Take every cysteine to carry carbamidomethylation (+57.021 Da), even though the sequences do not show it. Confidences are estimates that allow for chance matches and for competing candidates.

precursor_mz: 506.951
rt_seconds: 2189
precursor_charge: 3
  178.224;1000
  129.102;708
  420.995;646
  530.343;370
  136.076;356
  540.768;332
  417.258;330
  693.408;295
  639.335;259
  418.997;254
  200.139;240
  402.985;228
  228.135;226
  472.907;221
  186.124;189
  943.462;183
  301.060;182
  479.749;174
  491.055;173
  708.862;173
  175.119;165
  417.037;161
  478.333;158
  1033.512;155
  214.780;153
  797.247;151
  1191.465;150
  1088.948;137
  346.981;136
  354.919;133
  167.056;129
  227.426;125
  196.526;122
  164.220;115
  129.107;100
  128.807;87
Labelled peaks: y1 175.119, y3 417.258, y4 530.343, y5 693.408, y10²⁺ 639.335, y8-NH3 1033.512, imm. Y 136.076
Likeliest peptide: KLNINENYINKR
Probability correct: 90%
Calculated monoisotopic mass: 1517.8314 Da | Explained intensity: 22% | Protein: NOT family protein, putative (PBANKA_1025500, A0A509ANG5) | Position in protein: 3403-3414 | Measured neutral mass: 1517.831 Da | Residues whose order the peaks leave open: K1-L2, N3-N7, N10-K11

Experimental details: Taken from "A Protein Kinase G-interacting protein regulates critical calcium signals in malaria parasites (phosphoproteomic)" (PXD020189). Source organism: Plasmodium berghei ANKA. Conditions of this sample: strain: ANKA. Proteins were cut into peptides with trypsin. Tandem mass spectra were obtained on Orbitrap Fusion Lumos.